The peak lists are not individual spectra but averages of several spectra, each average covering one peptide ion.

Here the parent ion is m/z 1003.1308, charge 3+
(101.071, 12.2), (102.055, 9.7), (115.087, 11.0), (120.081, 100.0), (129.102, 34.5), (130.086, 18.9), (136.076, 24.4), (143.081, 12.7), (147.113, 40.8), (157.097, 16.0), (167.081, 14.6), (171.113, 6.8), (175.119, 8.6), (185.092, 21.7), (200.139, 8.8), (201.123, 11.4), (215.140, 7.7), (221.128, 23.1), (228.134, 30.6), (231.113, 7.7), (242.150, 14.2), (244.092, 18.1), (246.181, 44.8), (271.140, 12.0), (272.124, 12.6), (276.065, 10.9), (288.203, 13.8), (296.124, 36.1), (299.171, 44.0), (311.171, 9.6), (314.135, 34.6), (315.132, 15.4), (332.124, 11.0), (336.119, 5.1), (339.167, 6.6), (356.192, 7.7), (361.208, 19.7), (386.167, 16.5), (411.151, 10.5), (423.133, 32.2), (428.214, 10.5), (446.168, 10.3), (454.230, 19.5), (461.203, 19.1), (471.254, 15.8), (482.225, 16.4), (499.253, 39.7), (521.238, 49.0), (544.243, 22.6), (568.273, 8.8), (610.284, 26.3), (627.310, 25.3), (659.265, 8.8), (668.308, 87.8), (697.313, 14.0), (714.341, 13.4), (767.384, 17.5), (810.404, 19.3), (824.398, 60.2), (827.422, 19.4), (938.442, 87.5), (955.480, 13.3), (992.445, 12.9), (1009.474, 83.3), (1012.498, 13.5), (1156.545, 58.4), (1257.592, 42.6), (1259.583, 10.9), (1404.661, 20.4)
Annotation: immonium Q 101.07, immonium E 102.06, a2 115.09, immonium F 120.08, y1-H2O 129.10, y1-NH3 130.09, immonium Y 136.08, b2 143.08, y1 147.11, internal-GV 157.10, internal-PS-H2O 167.08, internal-PS 185.09, internal-NL-CO 200.14, internal-SL 201.12, internal-NL 228.13, internal-LQ 242.15, internal-EN 244.09, y2 246.18, internal-NGV 271.14, b3 272.12, internal-C(+57.02)D 276.07, internal-PSE-H2O 296.12, internal-LQG 299.17, internal-PSE 314.14, internal-AEN 315.13, internal-GYD 336.12, internal-NLQ 356.19, y3 361.21, b4 386.17, internal-FC(+57.02)D 423.13, internal-AENL 428.21, internal-PSEF 461.20, a5 471.25, b5-NH3 482.23, b5 499.25, y4 521.24, b6-NH3 610.28, b6 627.31, y5 668.31, b7-NH3 697.31, b7 714.34, b8-NH3 810.40, y7 824.40, b8 827.42, y8 938.44, b9 955.48, y9-NH3 992.45, y9 1009.47, b10 1012.50, y10 1156.55, y11 1257.59, y12 1404.66
What it could be:
  AAENLQSLQGYDPSEFTFANGVFC(+57.02)DVK - 99%
Formula: C133H195N33O45S; Theoretical neutral mass: 3006.3706 Da; Share of listed intensity explained: 88%; Cleavages seen: 20 of 26; Protein match: Uncharacterized protein YcgJ (ycgJ, P76001); Location: 63-89; Order taken from the database: Y11-E15, G21-V22

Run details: Sampled organism(s): Escherichia coli. Note that fragmentation was by HCD.